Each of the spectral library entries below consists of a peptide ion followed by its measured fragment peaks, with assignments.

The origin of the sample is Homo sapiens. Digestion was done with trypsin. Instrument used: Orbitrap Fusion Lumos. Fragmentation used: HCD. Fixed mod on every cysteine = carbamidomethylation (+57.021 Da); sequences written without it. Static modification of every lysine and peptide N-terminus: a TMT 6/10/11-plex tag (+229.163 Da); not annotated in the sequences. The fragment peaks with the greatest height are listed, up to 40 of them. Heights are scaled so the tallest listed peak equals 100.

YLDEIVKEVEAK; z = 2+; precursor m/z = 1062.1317
118.012	15
120.080	10
136.076	9 <immonium Y>
138.055	10
178.328	100
201.122	8
230.170	68 <tag ion>
242.113	22
299.518	8
329.240	11
365.239	8 <a1>
376.276	23 <y1>
393.234	19 <b1>
401.284	9
421.222	11
447.309	16 <y2>
506.315	9 <b2>
576.353	9 <y3>
621.344	37 <b3>
622.087	8
675.426	19 <y4>
706.435	26
724.925	9 <b8^2>
750.386	23 <b4>
751.958	25 <y9^2>
804.458	10 <y5>
838.972	11 <b10^2>
863.464	15 <b5>
874.498	14 <b11^2>
962.543	16 <b6>
984.079	13
1030.091	20
1053.128	24 <p-H2O^2>
1110.644	11
1161.732	14 <y6>
1260.784	16 <y7>
1448.831	11 <b8>
1502.922	9 <y9>
1547.872	12
1612.868	15
Confidence: 99%

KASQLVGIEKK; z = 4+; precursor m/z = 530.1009
110.071	37
175.119	11
178.336	7
230.170	31 <tag ion>
373.253	8 <b3^2>
376.275	10 <y1>
422.214	18
423.285	12
437.282	22 <b4^2>
451.733	11
461.247	11
479.826	9 <y4-NH3^2>
492.266	46
493.824	21 <b5^2>
513.267	11
516.845	19 <y5^2>
525.847	12 <p-NH3^4>
543.357	14 <b6^2>
564.363	9
564.866	13
566.379	15 <y6^2>
571.869	7 <b7^2>
572.369	7 <b7^2 iso1>
579.334	11
591.334	21
622.920	9 <y7^2>
630.076	7
630.412	9
654.091	24
654.425	61
654.760	100
665.850	7
666.348	8
694.365	10
707.925	8
716.422	15
716.924	26
765.399	16
903.072	9
904.076	14
Confidence: 99%

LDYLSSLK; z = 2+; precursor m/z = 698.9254
136.075	6 <immonium Y>
173.149	6
175.118	5
178.327	30
186.153	6
230.170	98 <tag ion>
315.260	23 <a1>
343.254	29 <b1>
376.276	48 <y1>
458.281	100 <b2>
458.354	5
489.360	17 <y2>
576.391	24 <y3>
579.299	5
593.349	10 <a3>
621.345	39 <b3>
663.423	52 <y4>
683.919	6
689.922	18 <p-H2O^2>
706.434	11 <a4>
734.428	42 <b4>
776.507	25 <y5>
793.460	6 <a5>
803.448	5 <b5-H2O>
821.460	21 <b5>
880.495	5 <a6>
890.476	13 <b6-H2O>
908.493	22 <b6>
939.569	55 <y6>
993.584	6 <a7>
1003.568	8 <b7-H2O>
1021.574	15 <b7>
1039.582	9
1054.595	36 <y7>
1167.676	20
1222.709	5
1223.708	6
1239.713	33
1240.715	52
1241.723	89
Confidence: 99%

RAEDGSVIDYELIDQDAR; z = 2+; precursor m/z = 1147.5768
158.092	3 <y1-NH3>
175.119	14 <y1>
178.316	3
178.335	10
230.170	3 <tag ion>
246.156	100 <y2>
344.250	10
386.272	10 <b1>
472.218	5 <y4-NH3>
489.243	53 <y4>
586.351	9 <b3>
586.809	4 <b9^2>
603.378	3
604.266	5 <y5>
629.396	5
684.352	11 <b4-NH3>
701.379	74 <b4>
732.866	9 <b11^2>
789.906	5
830.439	10 <y7>
903.462	3 <b14^2>
903.966	7
944.508	3 <b7>
1025.499	6
1029.590	3 <a8>
1057.586	4 <b8>
1061.005	4
1069.519	3
1118.063	12
1122.541	37 <y9>
1127.063	8
1130.560	8
1138.573	5 <p-H2O^2>
1139.071	40 <p-NH3^2>
1139.563	76 <p-NH3^2 iso1>
1155.592	4 <b9-NH3>
1172.610	37 <b9>
1593.767	13 <y14>
1594.766	18 <y14 iso1>
1806.908	5
Confidence: 99%